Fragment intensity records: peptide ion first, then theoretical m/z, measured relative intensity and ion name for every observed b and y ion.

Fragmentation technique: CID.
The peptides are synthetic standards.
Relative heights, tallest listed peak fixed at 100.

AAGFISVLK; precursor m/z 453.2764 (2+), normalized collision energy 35
143.081 17 b2
147.113 3 y1
200.103 6 b3
223.652 1 y4^2
260.197 5 y2
280.194 1 y5^2
347.171 20 b4
353.729 1 y6^2
359.265 3 y3
446.297 17 y4
460.255 8 b5
547.287 2 b6
559.381 55 y5
646.356 2 b7
706.450 11 y6
759.440 6 b8
763.471 100 y7
834.508 5 y8

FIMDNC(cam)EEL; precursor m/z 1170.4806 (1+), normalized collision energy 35
390.187 1 y3
507.227 4 b4
550.218 9 y4
621.270 21 b5
664.261 8 y5
779.288 35 y6
781.301 30 b6
910.328 61 y7
910.343 61 b7
1023.412 1 y8
1039.386 100 b8

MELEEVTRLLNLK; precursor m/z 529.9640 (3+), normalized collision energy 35
244.166 2 y4^2
261.090 17 b2
374.174 3 b3
374.240 3 y3
378.758 1 y6^2
429.282 3 y7^2
478.816 4 y8^2
487.324 1 y4
494.742 2 b8^2
503.217 2 b4
543.338 10 y9^2
551.284 1 b9^2
600.408 2 y5
607.826 16 b10^2
607.859 16 y10^2
632.260 1 b5
664.401 89 y11^2
664.848 100 b11^2
728.922 70 y12^2
731.328 1 b6
756.509 1 y6
832.376 1 b7
857.557 1 y7
956.625 1 y8
988.477 1 b8
1085.668 1 y9
1101.561 1 b9
1214.645 1 b10
1214.710 1 y10
1328.688 1 b11

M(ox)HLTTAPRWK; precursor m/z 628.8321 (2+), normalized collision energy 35
285.102 45 b2
300.644 1 b5^2
329.195 2 y5^2
333.192 5 y2
336.163 1 b6^2
398.186 45 b3
462.740 3 b8^2
486.785 3 y8^2
489.293 3 y3
499.233 23 b4
555.314 26 y9^2
555.779 26 b9^2
586.346 58 y4
600.281 17 b5
657.383 29 y5
671.318 21 b6
758.431 43 y6
768.371 1 b7
859.478 100 y7
924.472 8 b8
972.562 72 y8
1109.621 6 y9
1110.551 5 b9

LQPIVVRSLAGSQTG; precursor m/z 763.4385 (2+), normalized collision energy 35
242.150 5 b2
305.146 3 y3
339.203 1 b3
392.178 1 y4
447.282 1 b8^2
449.199 8 y5
452.287 1 b4
488.265 1 y10^2
520.236 12 y6
537.799 1 y11^2
539.343 1 b10^2
551.355 4 b5
567.853 1 b11^2
594.341 1 y12^2
611.369 1 b12^2
642.867 100 y13^2
650.424 5 b6
675.399 12 b13^2
706.896 2 y14^2
720.352 6 y8
725.922 23 b14^2
806.525 8 b7
876.453 8 y9
893.557 3 b8
975.522 10 y10
1006.641 25 b9
1074.590 8 y11
1077.678 36 b10
1134.699 6 b11
1187.674 1 y12
1221.731 10 b12
1284.727 39 y13
1349.790 1 b13

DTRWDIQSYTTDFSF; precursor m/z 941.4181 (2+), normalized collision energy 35
373.183 7 b3
400.187 5 y3
458.220 2 b7^2
515.214 6 y4
559.262 6 b4
583.267 1 b9^2
616.261 15 y5
633.791 6 b10^2
674.289 11 b5
684.315 5 b11^2
717.309 37 y6
741.828 26 b12^2
787.373 44 b6
815.363 62 b13^2
833.381 7 y13^2
858.879 100 b14^2
880.372 21 y7
915.432 67 b7
967.404 21 y8
1002.464 25 b8
1095.463 27 y9
1165.527 82 b9
1208.547 6 y10
1266.575 35 b10
1323.574 2 y11
1367.623 22 b11
1482.650 26 b12
1509.653 5 y12
1629.718 13 b13
1716.750 1 b14

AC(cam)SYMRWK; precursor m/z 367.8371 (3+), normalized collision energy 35
147.113 1 y1
167.100 1 y2^2
232.075 8 b2
245.150 1 y3^2
310.671 2 y4^2
319.107 1 b3
333.192 1 y2
385.160 1 b6^2
392.202 3 y5^2
435.718 100 y6^2
478.199 1 b7^2
482.170 1 b4
489.293 1 y3
515.734 25 y7^2
613.211 1 b5
620.334 2 y4
769.312 1 b6
783.397 1 y5
870.429 1 y6

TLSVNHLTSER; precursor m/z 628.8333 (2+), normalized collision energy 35
215.139 5 b2
302.171 4 b3
303.166 1 y5^2
304.162 1 y2
371.696 3 y6^2
383.216 6 b7^2
391.194 8 y3
401.239 1 b4
428.717 10 y7^2
477.256 1 b9^2
478.251 8 y8^2
492.241 24 y4
515.282 3 b5
521.767 100 y9^2
578.309 9 y10^2
605.325 22 y5
652.341 6 b6
742.384 27 y6
765.425 11 b7
856.427 43 y7
866.473 6 b8
953.505 1 b9
955.496 9 y8
1042.528 32 y9
1082.548 5 b10
1155.612 1 y10